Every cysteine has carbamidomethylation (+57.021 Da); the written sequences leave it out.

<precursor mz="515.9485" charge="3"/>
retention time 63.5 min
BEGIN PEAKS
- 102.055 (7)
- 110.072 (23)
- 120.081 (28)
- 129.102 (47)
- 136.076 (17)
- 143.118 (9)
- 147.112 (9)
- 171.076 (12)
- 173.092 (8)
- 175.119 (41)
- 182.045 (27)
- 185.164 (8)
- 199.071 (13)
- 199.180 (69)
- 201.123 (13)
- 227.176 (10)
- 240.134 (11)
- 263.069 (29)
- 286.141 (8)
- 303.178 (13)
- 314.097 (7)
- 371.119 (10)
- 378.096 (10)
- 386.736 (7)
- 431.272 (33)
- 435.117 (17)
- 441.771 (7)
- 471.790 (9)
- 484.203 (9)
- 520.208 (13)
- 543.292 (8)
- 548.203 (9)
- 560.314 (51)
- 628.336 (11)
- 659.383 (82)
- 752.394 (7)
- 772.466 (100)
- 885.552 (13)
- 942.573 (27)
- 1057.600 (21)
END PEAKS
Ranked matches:
* LLDM[Oxidation]DGIIVEKQR	99%
Molecular formula: C66H116N18O22S; Bond coverage: 10 of 12; Protein match: Eukaryotic translation initiation factor 3 subunit A (EIF3A, Q14152); Residues: 341-353; Measured neutral mass: 1544.824 Da; Order not shown by the fragments: D3-M4
Fragment assignments: 102.055 (imm E), 175.119 (y1), 199.180 (a2), 227.176 (b2), 263.069 (int DM[Oxidation]), 286.141 (int DGI), 303.178 (y2), 378.096 (int DM[Oxidation]D), 386.736 (y6++), 431.272 (y3), 435.117 (int DM[Oxidation]DG), 471.790 (y8++), 543.292 (y4-NH3), 560.314 (y4), 659.383 (y5), 772.466 (y6), 885.552 (y7), 942.573 (y8), 1057.600 (y9)

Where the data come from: Sample: Homo sapiens. Experimental condition: material: fibroblast cells; treatment: interleukin 1-beta; extract: nuclear protein fraction; method: data-dependent LC-MS/MS, Q Exactive, label-free. Protease used: trypsin. The peptide ions were fragmented by HCD.